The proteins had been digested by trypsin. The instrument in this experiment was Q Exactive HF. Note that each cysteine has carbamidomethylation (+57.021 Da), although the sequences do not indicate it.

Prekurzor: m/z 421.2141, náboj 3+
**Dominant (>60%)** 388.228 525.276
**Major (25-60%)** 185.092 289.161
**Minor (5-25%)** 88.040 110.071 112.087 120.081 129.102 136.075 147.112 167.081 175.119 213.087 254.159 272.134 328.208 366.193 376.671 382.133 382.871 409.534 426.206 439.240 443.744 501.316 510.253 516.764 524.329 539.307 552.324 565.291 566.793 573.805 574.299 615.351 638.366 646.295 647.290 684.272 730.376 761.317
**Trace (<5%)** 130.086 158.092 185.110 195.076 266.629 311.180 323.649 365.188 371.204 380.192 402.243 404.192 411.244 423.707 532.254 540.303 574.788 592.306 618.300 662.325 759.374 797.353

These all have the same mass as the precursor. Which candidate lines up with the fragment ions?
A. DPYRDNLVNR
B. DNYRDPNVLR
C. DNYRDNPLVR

A fits best.

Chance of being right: 99%
Fragment annotation: 525.276 = y8^2+ | 388.228 = y3 | 289.161 = y2 | 185.092 = a2 | 175.119 = y1 | 443.744 = y7^2+ | 573.805 = y9^2+ | 382.871 = y9^3+ | 516.764 = y8-17^2+ | 88.040 = a1 | 272.134 = y2-17 | 761.317 = b6 | 646.295 = int. PYRDN | 136.075 = Y immonium | 501.316 = y4 | 213.087 = b2 | 615.351 = y5 | 647.290 = b5 | 730.376 = y6 | 565.291 = y9-17^2+ | 112.087 = R-17 immonium | 266.629 = b4^2+ | 195.076 = b2-18 | 759.374 = int. PYRDNL | 371.204 = y3-17 | 532.254 = b4 | 158.092 = y1-17